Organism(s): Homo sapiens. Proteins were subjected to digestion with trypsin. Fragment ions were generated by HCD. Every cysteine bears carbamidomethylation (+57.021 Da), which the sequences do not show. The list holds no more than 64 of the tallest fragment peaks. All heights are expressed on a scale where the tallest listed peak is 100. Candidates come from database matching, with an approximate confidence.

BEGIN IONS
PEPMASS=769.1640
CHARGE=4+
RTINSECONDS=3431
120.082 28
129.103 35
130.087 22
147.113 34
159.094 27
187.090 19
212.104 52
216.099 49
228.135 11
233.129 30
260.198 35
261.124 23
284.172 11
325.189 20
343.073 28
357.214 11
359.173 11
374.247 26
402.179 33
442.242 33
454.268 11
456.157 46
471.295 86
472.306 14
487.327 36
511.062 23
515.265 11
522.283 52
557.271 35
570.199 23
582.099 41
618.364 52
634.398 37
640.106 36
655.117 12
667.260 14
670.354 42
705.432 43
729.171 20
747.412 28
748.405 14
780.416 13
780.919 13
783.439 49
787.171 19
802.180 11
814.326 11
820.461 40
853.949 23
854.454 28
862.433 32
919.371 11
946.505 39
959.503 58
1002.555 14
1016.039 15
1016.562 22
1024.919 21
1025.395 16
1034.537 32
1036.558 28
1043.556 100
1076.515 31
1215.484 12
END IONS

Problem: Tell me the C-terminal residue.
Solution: K, lysine.

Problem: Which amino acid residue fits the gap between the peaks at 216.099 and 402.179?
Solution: It works out to 186.080, which fits tryptophan (W) (residue mass 186.079).

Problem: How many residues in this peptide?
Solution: Residue count: 26.

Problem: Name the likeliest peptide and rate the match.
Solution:
1. SQWLNEKFKLGLDFPNLPYLIDGTHK, 0.99

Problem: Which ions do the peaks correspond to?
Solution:
- imm F, 120.082
- y1-H2O, 129.103
- y1-NH3, 130.087
- y1, 147.113
- imm W, 159.094
- b2, 216.099
- y2, 284.172
- internal-PNL, 325.189
- internal-FPN, 359.173
- b3, 402.179
- y4, 442.242
- b4, 515.265
- y9²⁺, 522.283
- y5, 557.271
- y6, 670.354
- b13²⁺, 780.416
- b13²⁺+i, 780.919
- y7, 783.439
- b14²⁺, 853.949
- b14²⁺+i, 854.454
- y8, 946.505
- b16²⁺, 959.503
- b17²⁺, 1016.039
- y9, 1043.556

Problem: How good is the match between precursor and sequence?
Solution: Calculated m/z: 769.1591; error: +6.4 ppm.